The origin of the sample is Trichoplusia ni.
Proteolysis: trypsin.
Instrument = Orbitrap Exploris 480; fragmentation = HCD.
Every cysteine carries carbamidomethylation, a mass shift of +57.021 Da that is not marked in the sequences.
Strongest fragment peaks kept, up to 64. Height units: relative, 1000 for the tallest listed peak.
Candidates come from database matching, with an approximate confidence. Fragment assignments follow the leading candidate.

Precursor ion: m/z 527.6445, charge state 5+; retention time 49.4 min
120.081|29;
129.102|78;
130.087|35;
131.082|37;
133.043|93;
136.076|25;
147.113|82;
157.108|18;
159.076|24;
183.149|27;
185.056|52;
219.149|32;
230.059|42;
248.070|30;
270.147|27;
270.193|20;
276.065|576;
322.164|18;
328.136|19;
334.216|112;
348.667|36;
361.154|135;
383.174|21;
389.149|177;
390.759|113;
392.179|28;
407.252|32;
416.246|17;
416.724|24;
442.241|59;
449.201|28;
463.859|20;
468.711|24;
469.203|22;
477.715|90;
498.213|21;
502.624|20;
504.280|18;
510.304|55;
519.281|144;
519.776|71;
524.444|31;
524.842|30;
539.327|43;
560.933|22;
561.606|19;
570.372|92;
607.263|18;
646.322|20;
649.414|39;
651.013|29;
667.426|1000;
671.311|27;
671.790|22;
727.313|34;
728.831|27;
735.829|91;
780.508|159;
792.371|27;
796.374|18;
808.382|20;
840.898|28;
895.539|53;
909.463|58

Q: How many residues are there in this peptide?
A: 20 amino acid residues.

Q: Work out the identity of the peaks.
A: 120.081 immonium F, 129.102 y_1-H2O, 130.087 y_1-NH3, 133.043 immonium C(cam), 147.113 y_1, 270.193 b_2, 348.667 b_5++, 383.174 b_6-H2O++, 392.179 b_6++, 407.252 b_3, 449.201 b_7++, 468.711 b_8-H2O++, 469.203 b_8-NH3++, 477.715 b_8++, 560.933 y_12+++, 671.311 y_9++, 727.313 b_12++, 735.829 y_10++, 792.371 y_11++, 796.374 b_13-H2O++, 840.898 y_12++

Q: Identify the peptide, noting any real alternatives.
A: LRHCESNGPIECRFCHMRFK, 0.99

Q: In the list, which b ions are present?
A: b2, b3, b5, b6, b7, b8 and b12.

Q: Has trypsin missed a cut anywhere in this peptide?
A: Cleavage was missed after R2, R13 and R18, for a total of 3.

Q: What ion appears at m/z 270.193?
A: That's b_2 at m/z 270.193, in other words the first 2 residues (LR), charge 1+.